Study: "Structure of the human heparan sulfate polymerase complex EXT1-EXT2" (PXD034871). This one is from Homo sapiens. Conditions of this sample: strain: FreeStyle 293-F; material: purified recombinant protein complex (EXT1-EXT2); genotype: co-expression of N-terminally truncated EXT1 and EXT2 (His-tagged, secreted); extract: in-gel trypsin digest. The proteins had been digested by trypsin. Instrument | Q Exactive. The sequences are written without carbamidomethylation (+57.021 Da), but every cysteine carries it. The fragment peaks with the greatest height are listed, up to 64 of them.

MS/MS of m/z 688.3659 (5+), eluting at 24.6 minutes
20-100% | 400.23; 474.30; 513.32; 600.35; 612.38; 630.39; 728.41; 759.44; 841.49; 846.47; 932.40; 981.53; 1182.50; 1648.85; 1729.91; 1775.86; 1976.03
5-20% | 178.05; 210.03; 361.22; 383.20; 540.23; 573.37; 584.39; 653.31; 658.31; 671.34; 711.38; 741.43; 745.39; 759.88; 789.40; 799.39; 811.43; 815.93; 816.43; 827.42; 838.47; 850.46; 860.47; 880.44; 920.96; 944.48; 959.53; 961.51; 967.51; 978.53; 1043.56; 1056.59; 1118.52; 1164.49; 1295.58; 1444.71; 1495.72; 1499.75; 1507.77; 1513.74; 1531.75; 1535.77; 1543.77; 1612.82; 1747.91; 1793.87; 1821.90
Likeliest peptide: EDLEALQVKHGESVLVLDKCTNLSEGVLSVR [very likely, 90%]
Modified residues: only the fixed ones
Precursor mass error: +1.7 ppm
Intensity explained: 47%
Cleavages seen: 11 of 30
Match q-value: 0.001
Taxon: Homo sapiens
Residues the ladder does not order: E1-V14, K19-L23, S29-R31
Labelled peaks: 361.22 -> y3, 474.30 -> y4, 540.23 -> b5-H2O, 573.37 -> y5, 612.38 -> y6-H2O, 630.39 -> y6, 653.31 -> b6-H2O, 741.43 -> y7-H2O, 759.44 -> y7, 759.88 -> b14-NH3(2+), 789.40 -> y14(2+), 815.93 -> b15-H2O(2+), 816.43 -> b15-H2O(2+)+i, 846.47 -> y8, 880.44 -> b8-H2O, 1043.56 -> b19-H2O(2+), 1507.77 -> a14, 1535.77 -> b14, 1648.85 -> b15, 1729.91 -> b16-H2O, 1747.91 -> b16, 1976.03 -> b18
Further peaks fit a co-eluting peptide: RASVVVPEEKM[+15.9949]SDVYSILQSIPQR/4 at m/z 687.62, with 400.23 -> y3, 513.32 -> b5, 600.35 -> y5, 728.41 -> y6, 841.49 -> y7, 967.51 -> b9, 1444.71 -> b13, 1793.87 -> b16